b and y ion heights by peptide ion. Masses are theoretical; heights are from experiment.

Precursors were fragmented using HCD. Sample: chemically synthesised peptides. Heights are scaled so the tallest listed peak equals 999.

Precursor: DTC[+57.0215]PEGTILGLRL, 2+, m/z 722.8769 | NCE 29
132.10,20 [y1]
217.08,60 [b2]
288.20,120 [y2]
377.11,170 [b3]
401.29,30 [y3]
458.31,240 [y4]
534.82,430 [y10^2]
571.39,180 [y5]
603.21,10 [b5]
614.84,460 [y11^2]
657.33,50 [b12^2]
665.36,50 [y12^2]
684.48,100 [y6]
761.28,20 [b7]
785.52,70 [y7]
842.55,230 [y8]
874.36,10 [b8]
971.59,80 [y9]
987.45,10 [b9]
1068.64,999 [y10]
1228.67,40 [y11]

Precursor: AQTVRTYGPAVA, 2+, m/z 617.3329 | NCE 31
189.12,310 [y2]
200.10,390 [b2]
301.15,70 [b3]
357.21,100 [y4]
439.23,40 [b8^2]
487.76,310 [b9^2]
523.27,310 [b10^2]
556.32,50 [b5]
572.81,70 [b11^2]
657.37,70 [b6]
820.43,240 [b7]
834.45,70 [y8]
877.45,340 [b8]
933.52,90 [y9]
1034.56,330 [y10]
1045.54,999 [b10]

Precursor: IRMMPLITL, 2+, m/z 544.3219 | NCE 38
132.10,190 [y1]
233.15,519 [y2]
266.64,40 [b4^2]
270.19,60 [b2]
315.17,70 [b5^2]
401.23,60 [b3]
478.77,10 [b8^2]
532.27,400 [b4]
629.33,50 [b5]
742.41,999 [b6]
855.49,310 [b7]
956.54,40 [b8]

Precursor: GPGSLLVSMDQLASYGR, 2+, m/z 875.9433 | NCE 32
155.08,110 [b2]
175.12,50 [y1]
212.10,130 [b3]
232.14,80 [y2]
299.14,120 [b4]
395.20,70 [y3]
412.22,130 [b5]
482.24,120 [y4]
525.30,80 [b6]
553.27,130 [y5]
624.37,60 [b7]
666.36,60 [y6]
794.42,330 [y7]
909.44,200 [y8]
1040.48,210 [y9]
1127.52,999 [y10]
1226.58,689 [y11]
1339.67,440 [y12]
1452.75,110 [y13]
1539.78,30 [y14]
1596.81,70 [y15]

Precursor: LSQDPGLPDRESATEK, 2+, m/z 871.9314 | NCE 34
147.11,160 [y1]
201.12,70 [b2]
276.16,60 [y2]
377.20,80 [y3]
444.21,140 [b4]
448.24,30 [y4]
516.75,50 [y9^2]
535.27,50 [y5]
598.28,70 [b6]
650.33,999 [y12^2]
707.84,40 [y13^2]
711.37,100 [b7]
771.87,40 [y14^2]
815.39,70 [y15^2]
820.42,170 [y7]
923.45,50 [b9]
1032.50,559 [y9]
1145.58,50 [y10]
1202.60,100 [y11]
1208.59,40 [b11]
1299.65,759 [y12]
1414.68,80 [y13]
1467.71,70 [b14]

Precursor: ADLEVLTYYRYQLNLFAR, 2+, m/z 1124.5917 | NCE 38
175.12,519 [y1]
187.07,60 [b2]
246.16,100 [y2]
300.16,460 [b3]
393.22,100 [y3]
429.20,679 [b4]
506.31,80 [y4]
528.27,280 [b5]
590.83,20 [y9^2]
620.35,80 [y5]
641.35,60 [b6]
672.36,60 [y10^2]
733.44,100 [y6]
753.90,80 [y11^2]
804.42,80 [y12^2]
860.96,40 [y13^2]
861.49,140 [y7]
910.50,300 [y14^2]
975.02,40 [y15^2]
1024.56,260 [y8]
1031.56,999 [y16^2]
1224.63,40 [b10]
1515.75,20 [b12]

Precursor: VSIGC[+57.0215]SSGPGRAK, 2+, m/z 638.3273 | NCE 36
147.11,190 [y1]
187.11,190 [b2]
218.15,30 [y2]
357.21,40 [b4]
460.22,130 [y9^2]
488.74,260 [y10^2]
528.33,160 [y5]
545.28,160 [y11^2]
585.35,300 [y6]
588.79,280 [y12^2]
672.38,200 [y7]
759.41,490 [y8]
919.44,300 [y9]
976.46,999 [y10]
1089.55,180 [y11]
1176.58,110 [y12]

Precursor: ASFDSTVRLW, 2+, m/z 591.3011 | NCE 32
159.08,190 [b2]
205.10,120 [y1]
306.14,10 [b3]
318.18,70 [y2]
421.17,60 [b4]
432.71,10 [b8^2]
474.28,220 [y3]
508.20,10 [b5]
512.27,20 [y8^2]
573.35,280 [y4]
674.40,340 [y5]
761.43,959 [y6]
864.42,110 [b8]
876.46,999 [y7]
977.51,50 [b9]
1023.53,310 [y8]
1110.56,60 [y9]

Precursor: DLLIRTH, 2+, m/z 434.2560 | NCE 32
156.08,170 [y1]
229.12,340 [b2]
257.12,80 [y2]
263.66,20 [y4^2]
320.20,220 [y5^2]
342.20,40 [b3]
376.74,60 [y6^2]
413.23,270 [y3]
526.31,839 [y4]
611.39,40 [b5]
639.39,999 [y5]
712.44,20 [b6]
752.48,10 [y6]

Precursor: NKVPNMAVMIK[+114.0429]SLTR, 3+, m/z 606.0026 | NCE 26
175.12,170 [y1]
243.15,280 [b2]
276.17,160 [y2]
342.21,460 [b3]
342.68,60 [b6^2]
359.71,70 [y5^2]
378.20,230 [b7^2]
389.25,110 [y3]
416.26,250 [y6^2]
427.73,210 [b8^2]
476.28,470 [y4]
481.78,360 [y7^2]
493.25,80 [b9^2]
531.31,210 [y8^2]
549.79,90 [b10^2]
553.31,110 [b5]
566.83,60 [y9^2]
670.86,90 [b11^2]
684.35,200 [b6]
718.42,669 [y5]
737.90,999 [y12^2]
755.39,450 [b7]
787.43,490 [y13^2]
831.50,440 [y6]
854.46,390 [b8]
962.55,689 [y7]
985.50,280 [b9]
1061.61,270 [y8]
1098.58,110 [b10]

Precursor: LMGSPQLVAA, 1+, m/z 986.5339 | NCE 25
389.19,40 [b4]
598.36,120 [y6]
614.30,200 [b6]
727.38,579 [b7]
826.45,999 [b8]
897.49,460 [b9]